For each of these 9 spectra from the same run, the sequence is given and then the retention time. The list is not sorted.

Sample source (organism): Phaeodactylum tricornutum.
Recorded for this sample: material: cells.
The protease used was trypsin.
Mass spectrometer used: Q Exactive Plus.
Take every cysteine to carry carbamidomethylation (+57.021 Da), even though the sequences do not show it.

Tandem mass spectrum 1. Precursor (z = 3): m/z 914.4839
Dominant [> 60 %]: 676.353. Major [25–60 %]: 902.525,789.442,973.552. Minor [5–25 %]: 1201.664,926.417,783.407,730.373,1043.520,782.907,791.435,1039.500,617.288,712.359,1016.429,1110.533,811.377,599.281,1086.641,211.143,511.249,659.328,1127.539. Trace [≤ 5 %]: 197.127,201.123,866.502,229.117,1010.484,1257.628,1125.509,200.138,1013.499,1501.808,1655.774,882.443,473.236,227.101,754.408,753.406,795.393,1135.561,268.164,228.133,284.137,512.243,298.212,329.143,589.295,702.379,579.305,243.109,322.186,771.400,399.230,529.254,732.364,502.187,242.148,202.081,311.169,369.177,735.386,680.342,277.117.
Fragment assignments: 322.186 -> y2 +FR, 579.305 -> y4 +WA, 676.353 -> y5 +P, 789.442 -> y6 +I, 902.525 -> y7 +L, 973.552 -> y8 +A, 1086.641 -> y9 +L, 1201.664 -> y10 +D, 1501.808 -> y13 +SNV, 617.288 -> b6, 730.373 -> b7 +L, 1127.539 -> b11, 1655.774 -> b16, 659.328 -> y5-17, 599.281 -> b6-18, 712.359 -> b7-18, 589.295 -> a6, 702.379 -> a7, 197.127 -> int(PV), 201.123 -> int(LS), 202.081 -> int(SN), 211.143 -> int(LP), 229.117 -> int(DL), 242.148 -> int(QL), 284.137 -> int(PW), 298.212 -> int(LAL), 329.143 -> int(NVD), 369.177 -> int(DGPV), 473.236 -> int(FLPD), 511.249 -> int(PDGQL)
Assignment: TDGPVFLPDGQLSNVDLALIPWAFR
How sure: firm
RT (min): 97.5

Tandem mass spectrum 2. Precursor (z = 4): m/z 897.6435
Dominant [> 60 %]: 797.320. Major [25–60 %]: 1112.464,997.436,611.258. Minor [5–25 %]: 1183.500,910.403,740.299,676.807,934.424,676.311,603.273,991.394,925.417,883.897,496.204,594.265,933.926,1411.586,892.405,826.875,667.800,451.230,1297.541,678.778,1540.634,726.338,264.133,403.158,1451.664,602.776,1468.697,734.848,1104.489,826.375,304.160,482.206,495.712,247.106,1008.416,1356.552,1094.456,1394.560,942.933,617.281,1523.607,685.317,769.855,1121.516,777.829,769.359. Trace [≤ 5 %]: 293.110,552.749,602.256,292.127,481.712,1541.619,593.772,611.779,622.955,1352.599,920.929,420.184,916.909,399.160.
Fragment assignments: 304.160 -> y2 +ER, 451.230 -> y3 +F, 611.258 -> y4 +C, 740.299 -> y5 +E, 797.320 -> y6 +G, 399.160 -> y6^2, 910.403 -> y7 +L, 997.436 -> y8 +S, 1112.464 -> y9 +D, 1183.500 -> y10 +A, 1297.541 -> y11 +N, 1411.586 -> y12 +N, 1540.634 -> y13 +E, 925.417 -> y24^3, 292.127 -> b2 +QY, 420.184 -> b3 +Q, 1008.416 -> b9, 1121.516 -> b10 +I, 611.779 -> b11^2 +T, 685.317 -> b12^2 +F, 1468.697 -> b13 +V, 734.848 -> b13^2, 892.405 -> b16^2 +SNN, 942.933 -> b17^2 +T, 1094.456 -> y9-18, 1394.560 -> y12-17, 1523.607 -> y13-17, 403.158 -> b3-17, 602.256 -> b5-18, 991.394 -> b9-17, 495.712 -> b9-18^2, 496.204 -> b9-17^2, 1104.489 -> b10-17, 552.749 -> b10-17^2, 602.776 -> b11-18^2, 603.273 -> b11-17^2, 1352.599 -> b12-17, 676.311 -> b12-18^2, 676.807 -> b12-17^2, 1451.664 -> b13-17, 769.359 -> b14-18^2, 769.855 -> b14-17^2, 826.375 -> b15-18^2, 826.875 -> b15-17^2, 883.897 -> b16-17^2, 933.926 -> b17-18^2, 934.424 -> b17-17^2, 264.133 -> a2, 293.110 -> int(YE)
Assignment: QYQAEHGGHITFVSNNTYENNADSLGECFER
How sure: firm
RT (min): 44.8

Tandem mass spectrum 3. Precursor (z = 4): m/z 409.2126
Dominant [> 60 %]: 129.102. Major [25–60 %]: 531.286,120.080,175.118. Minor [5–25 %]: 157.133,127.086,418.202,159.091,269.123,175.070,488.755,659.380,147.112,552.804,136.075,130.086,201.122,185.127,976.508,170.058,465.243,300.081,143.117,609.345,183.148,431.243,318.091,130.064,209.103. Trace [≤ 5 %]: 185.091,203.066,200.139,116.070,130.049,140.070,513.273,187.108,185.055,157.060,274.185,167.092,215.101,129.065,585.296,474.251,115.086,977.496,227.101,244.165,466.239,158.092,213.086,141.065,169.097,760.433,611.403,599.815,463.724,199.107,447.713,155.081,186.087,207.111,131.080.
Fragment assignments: 175.118 -> y1 +R, 418.202 -> y3 +NE, 531.286 -> y4 +L, 659.380 -> y5 +K, 760.433 -> y6 +T, 431.243 -> y7^2 +T, 976.508 -> y8 +D, 488.755 -> y8^2, 552.804 -> y9^2 +K, 609.345 -> y10^2 +L, 215.101 -> b2 +VD, 158.092 -> y1-17, 513.273 -> y4-18, 599.815 -> b11-18^2, 187.108 -> a2, 300.081 -> int(DSD-18), 318.091 -> int(DSD)
Assignment: VDSDLKDTTKLNER
How sure: good
RT (min): 18.6

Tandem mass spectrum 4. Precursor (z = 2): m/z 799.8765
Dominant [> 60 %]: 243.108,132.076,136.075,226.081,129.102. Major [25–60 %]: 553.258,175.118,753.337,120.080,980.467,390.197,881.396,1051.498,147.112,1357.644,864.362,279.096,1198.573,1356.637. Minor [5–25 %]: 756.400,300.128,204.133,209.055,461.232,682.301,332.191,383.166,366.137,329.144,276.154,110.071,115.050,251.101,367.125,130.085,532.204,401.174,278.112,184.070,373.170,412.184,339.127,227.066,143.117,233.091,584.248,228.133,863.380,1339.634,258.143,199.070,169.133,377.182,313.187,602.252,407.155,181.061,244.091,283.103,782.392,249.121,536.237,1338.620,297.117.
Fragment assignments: 147.112 -> y1 +K, 276.154 -> y2 +E, 390.197 -> y3 +N, 553.258 -> y4 +Y, 682.301 -> y5 +E, 753.337 -> y6 +A, 881.396 -> y7 +Q, 980.467 -> y8 +V, 1051.498 -> y9 +A, 1198.573 -> y10 +F, 1356.637 -> y12 +GT, 243.108 -> b2 +NQ, 300.128 -> b3 +G, 401.174 -> b4 +T, 129.102 -> y1-18, 130.085 -> y1-17, 258.143 -> y2-18, 373.170 -> y3-17, 536.237 -> y4-17, 863.380 -> y7-18, 864.362 -> y7-17, 1338.620 -> y12-18, 226.081 -> b2-17, 283.103 -> b3-17, 383.166 -> b4-18, 602.252 -> b6-17, 228.133 -> int(VQ), 244.091 -> int(NE), 249.121 -> int(TF), 278.112 -> int(YN), 329.144 -> int(QAE), 377.182 -> int(GTFA), 407.155 -> int(EYN), 120.080 -> imm. F, 136.075 -> imm. Y, 1339.634 -> y12-18 isotope, 1357.644 -> y12 isotope
Assignment: NQGTFAVQAEYNEK
How sure: firm
RT (min): 32.1

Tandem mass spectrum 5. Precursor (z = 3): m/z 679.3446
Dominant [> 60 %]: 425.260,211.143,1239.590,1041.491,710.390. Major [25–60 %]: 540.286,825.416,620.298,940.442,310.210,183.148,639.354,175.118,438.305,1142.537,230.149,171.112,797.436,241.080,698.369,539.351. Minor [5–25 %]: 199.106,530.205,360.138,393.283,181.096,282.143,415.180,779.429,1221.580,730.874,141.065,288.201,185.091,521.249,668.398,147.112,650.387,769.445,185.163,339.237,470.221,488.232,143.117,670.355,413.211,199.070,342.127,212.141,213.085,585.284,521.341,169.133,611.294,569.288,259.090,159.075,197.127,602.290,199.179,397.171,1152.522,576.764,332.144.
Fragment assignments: 175.118 -> y1 +R, 288.201 -> y2 +L, 425.260 -> y3 +H, 540.286 -> y4 +D, 639.354 -> y5 +V, 710.390 -> y6 +A, 825.416 -> y7 +D, 413.211 -> y7^2, 940.442 -> y8 +D, 1041.491 -> y9 +T, 521.249 -> y9^2, 1142.537 -> y10 +T, 1239.590 -> y11 +P, 620.298 -> y11^2, 259.090 -> b2 +(+42.01)-SE, 360.138 -> b3 +T, 488.232 -> b4 +K, 585.284 -> b5 +P, 698.369 -> b6 +L, 797.436 -> b7 +V, 1221.580 -> y11-18, 611.294 -> y11-18^2, 241.080 -> b2-18, 342.127 -> b3-18, 470.221 -> b4-18, 779.429 -> b7-18, 332.144 -> a3, 769.445 -> a7, 143.117 -> int(AV-28), 169.133 -> int(VP-28), 171.112 -> int(AV), 181.096 -> int(PT-18), 183.148 -> int(PL-28), 197.127 -> int(VP), 199.106 -> int(PT), 211.143 -> int(PL), 230.149 -> int(TK), 310.210 -> int(PLV), 339.237 -> int(KPL), 415.180 -> int(PTTD), 438.305 -> int(KPLV), 530.205 -> int(PTTDD)
Assignment: (+42.01)-SETKPLVPTTDDAVDHLR
How sure: good
RT (min): 42.9

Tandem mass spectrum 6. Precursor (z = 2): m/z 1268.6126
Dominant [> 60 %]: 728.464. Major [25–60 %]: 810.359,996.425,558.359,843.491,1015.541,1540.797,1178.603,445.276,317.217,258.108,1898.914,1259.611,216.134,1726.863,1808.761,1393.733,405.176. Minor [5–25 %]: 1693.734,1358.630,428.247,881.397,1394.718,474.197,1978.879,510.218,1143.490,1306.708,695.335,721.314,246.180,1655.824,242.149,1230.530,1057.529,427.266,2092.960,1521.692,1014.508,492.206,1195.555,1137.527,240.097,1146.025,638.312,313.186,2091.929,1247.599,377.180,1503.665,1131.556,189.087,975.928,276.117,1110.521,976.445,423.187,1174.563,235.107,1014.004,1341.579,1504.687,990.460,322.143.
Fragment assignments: 246.180 -> y2 +VK, 317.217 -> y3 +A, 445.276 -> y4 +Q, 558.359 -> y5 +L, 728.464 -> y7 +GI, 843.491 -> y8 +D, 1015.541 -> y10 +GD, 1178.603 -> y11 +Y, 1306.708 -> y12 +K, 1393.733 -> y13 +S, 1540.797 -> y14 +F, 1655.824 -> y15 +D, 1726.863 -> y16 +A, 1898.914 -> y18 +GD, 1014.004 -> y19^2 +K, 1057.529 -> y20^2 +S, 1174.563 -> y22^2 +SF, 189.087 -> b2 +ST, 276.117 -> b3 +S, 423.187 -> b4 +F, 510.218 -> b5 +S, 638.312 -> b6 +K, 695.335 -> b7 +G, 810.359 -> b8 +D, 881.397 -> b9 +A, 996.425 -> b10 +D, 1143.490 -> b11 +F, 1230.530 -> b12 +S, 1358.630 -> b13 +K, 1521.692 -> b14 +Y, 1693.734 -> b16 +GD, 1808.761 -> b17 +D, 1978.879 -> b19 +GI, 2091.929 -> b20 +L, 1146.025 -> b22^2 +QA, 1195.555 -> b23^2 +V, 427.266 -> y4-18, 428.247 -> y4-17, 258.108 -> b3-18, 405.176 -> b4-18, 492.206 -> b5-18, 1341.579 -> b13-17, 1503.665 -> b14-18, 1259.611 -> precursor-18^2, 216.134 -> int(SK), 235.107 -> int(SF), 242.149 -> int(LQ), 313.186 -> int(LQA), 1014.508 -> y19^2 isotope
Assignment: STSFSKGDADFSKYGDDGILQAVK
How sure: firm
RT (min): 47.5

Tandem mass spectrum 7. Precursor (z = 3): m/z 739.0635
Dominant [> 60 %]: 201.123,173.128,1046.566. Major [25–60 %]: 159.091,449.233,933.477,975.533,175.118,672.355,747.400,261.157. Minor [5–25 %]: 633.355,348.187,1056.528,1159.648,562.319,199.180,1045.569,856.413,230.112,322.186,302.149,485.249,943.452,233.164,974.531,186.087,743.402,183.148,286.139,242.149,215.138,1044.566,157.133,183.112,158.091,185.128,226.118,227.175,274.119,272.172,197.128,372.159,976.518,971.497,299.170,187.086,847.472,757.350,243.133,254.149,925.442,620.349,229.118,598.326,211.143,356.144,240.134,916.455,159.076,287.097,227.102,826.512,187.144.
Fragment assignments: 261.157 -> y2 +NK, 348.187 -> y3 +S, 449.233 -> y4 +T, 562.319 -> y5 +I, 633.355 -> y6 +A, 747.400 -> y7 +N, 933.477 -> y8 +W, 1046.566 -> y9 +L, 1159.648 -> y10 +I, 672.355 -> y19^3, 201.123 -> b2 +TV, 943.452 -> b10, 1056.528 -> b11 +L, 916.455 -> y8-17, 183.112 -> b2-18, 925.442 -> b10-18, 173.128 -> a2, 157.133 -> int(AI-28), 158.091 -> int(GQ-28), 185.128 -> int(AI), 186.087 -> int(GQ), 187.144 -> int(IT-28), 197.128 -> int(IT-18), 199.180 -> int(LI-28), 215.138 -> int(IT), 227.175 -> int(LI), 230.112 -> int(TAG), 287.097 -> int(DGN), 299.170 -> int(NAI), 485.249 -> int(LWNA), 159.091 -> imm. W
Assignment: TVVTAGQDGNLILWNAITSNK
How sure: firm
RT (min): 69.6

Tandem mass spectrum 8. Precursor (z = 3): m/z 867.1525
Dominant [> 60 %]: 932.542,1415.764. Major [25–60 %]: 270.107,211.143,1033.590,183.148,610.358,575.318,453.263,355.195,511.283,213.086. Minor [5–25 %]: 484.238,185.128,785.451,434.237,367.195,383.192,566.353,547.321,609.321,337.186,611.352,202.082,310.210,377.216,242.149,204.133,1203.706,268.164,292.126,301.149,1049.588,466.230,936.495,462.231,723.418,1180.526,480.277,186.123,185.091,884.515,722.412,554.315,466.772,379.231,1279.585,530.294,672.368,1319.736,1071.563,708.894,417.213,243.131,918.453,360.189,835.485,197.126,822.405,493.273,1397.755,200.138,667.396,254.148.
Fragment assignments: 204.133 -> y2 +GK, 367.195 -> y3 +Y, 480.277 -> y4 +I, 609.321 -> y5 +E, 722.412 -> y6 +L, 835.485 -> y7 +L, 932.542 -> y8 +P, 466.772 -> y8^2, 1033.590 -> y9 +T, 1203.706 -> y11 +GL, 1415.764 -> y13 +PD, 185.128 -> b2 +LA, 242.149 -> b3 +G, 462.231 -> b5 +YG, 575.318 -> b6 +L, 672.368 -> b7 +P, 785.451 -> b8 +L, 884.515 -> b9 +V, 186.123 -> y2-18, 1397.755 -> y13-18, 434.237 -> a5, 547.321 -> a6, 268.164 -> int(GLP), 270.107 -> int(PDG), 292.126 -> int(AGY), 301.149 -> int(VSN), 310.210 -> int(PLV), 383.192 -> int(PDGL), 484.238 -> int(PDGLT), 511.283 -> int(PLVSN), 566.353 -> int(PLLEI)
Assignment: LAGYGLPLVSNVPDGLTPLLEIYGK
How sure: firm
RT (min): 92.2

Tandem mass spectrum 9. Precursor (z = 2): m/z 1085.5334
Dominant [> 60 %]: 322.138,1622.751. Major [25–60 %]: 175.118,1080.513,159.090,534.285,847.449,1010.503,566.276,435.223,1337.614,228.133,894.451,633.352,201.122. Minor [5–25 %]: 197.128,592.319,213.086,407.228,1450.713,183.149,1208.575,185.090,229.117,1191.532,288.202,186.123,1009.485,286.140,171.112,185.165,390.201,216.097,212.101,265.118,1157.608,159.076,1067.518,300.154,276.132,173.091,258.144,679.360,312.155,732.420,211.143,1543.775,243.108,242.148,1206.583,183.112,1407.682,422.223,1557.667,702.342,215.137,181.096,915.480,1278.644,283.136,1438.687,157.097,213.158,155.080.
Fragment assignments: 422.223 -> y4, 566.276 -> y6 +GS, 679.360 -> y7 +L, 894.451 -> y9 +TN, 1009.485 -> y10 +D, 1080.513 -> y11 +A, 1208.575 -> y12 +Q, 1337.614 -> y13 +E, 1622.751 -> y16 +GDL, 159.076 -> b2 +TG, 322.138 -> b3 +Y, 435.223 -> b4 +L, 702.342 -> b7-18, 407.228 -> a4, 258.144 -> int(LGS), 286.140 -> int(LGD)
Assignment: TGYLLGDLEQADTNLGSTSSK
How sure: firm
RT (min): 60.6